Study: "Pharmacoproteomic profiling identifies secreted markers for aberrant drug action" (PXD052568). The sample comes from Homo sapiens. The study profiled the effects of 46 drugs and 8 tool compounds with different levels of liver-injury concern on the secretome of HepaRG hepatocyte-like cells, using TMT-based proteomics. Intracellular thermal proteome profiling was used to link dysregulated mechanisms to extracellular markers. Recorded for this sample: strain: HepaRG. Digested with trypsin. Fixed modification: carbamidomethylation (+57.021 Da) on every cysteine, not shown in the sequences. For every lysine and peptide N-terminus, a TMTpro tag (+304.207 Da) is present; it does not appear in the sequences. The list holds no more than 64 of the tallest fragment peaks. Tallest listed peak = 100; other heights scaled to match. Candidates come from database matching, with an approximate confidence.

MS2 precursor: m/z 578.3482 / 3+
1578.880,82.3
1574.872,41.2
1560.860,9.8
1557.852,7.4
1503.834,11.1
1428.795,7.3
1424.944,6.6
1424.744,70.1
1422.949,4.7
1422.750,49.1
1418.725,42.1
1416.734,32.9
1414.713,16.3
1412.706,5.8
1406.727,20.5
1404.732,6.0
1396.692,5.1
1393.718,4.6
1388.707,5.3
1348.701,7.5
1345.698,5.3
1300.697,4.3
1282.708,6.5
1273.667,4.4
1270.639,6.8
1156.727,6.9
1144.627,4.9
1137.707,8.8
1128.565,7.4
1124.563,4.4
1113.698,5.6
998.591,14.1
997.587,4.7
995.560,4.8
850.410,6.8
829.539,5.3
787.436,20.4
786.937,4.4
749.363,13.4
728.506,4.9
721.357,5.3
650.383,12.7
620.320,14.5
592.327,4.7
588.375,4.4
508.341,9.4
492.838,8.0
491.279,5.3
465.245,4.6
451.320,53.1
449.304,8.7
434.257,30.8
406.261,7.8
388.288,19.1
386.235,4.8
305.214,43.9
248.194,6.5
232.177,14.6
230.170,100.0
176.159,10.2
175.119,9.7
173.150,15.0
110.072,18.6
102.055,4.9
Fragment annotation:
451.320	y1
492.838	y3^2
434.257	b1
491.279	b2
620.320	b3
749.363	b4
850.410	b5
1282.708	b6
406.261	a1
592.327	a3
102.055	E immonium
305.214	intact tag
ID: EGEETKK
Posterior probability: 0.99
Could also be: none close
Precursor error: +2.3 ppm
Share of listed intensity explained: 20%
Cleavages seen: 6 of 6
Protein match: DNA repair endonuclease XPF (ERCC4, Q92889)
Location: 365-371
Observed mass: 1732.023 Da
Stretches of unproven order: none